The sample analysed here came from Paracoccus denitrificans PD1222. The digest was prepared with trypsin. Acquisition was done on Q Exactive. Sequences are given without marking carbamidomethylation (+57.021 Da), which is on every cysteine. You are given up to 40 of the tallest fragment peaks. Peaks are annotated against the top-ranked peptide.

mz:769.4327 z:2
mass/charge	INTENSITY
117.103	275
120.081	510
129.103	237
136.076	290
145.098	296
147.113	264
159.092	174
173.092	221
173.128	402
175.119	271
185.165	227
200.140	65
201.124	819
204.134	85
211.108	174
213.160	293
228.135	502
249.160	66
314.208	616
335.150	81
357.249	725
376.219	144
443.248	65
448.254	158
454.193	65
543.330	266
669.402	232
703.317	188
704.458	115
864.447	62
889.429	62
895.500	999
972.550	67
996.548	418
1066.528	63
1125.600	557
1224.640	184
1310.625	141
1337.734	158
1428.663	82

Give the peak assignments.
a2+ (173.128), y1+ (175.119), internal VL-CO (185.165), internal VQ-CO (200.140), b2+ (201.124), internal VL (213.160), internal VQ (228.135), b3+ (314.208), internal LVET (443.248), y8++ (448.254), y6+ (669.402), y8+ (895.500), y9+ (996.548), y10+ (1125.600), y12+ (1337.734)

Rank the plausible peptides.
TVLVETPEGPVQIR (99%)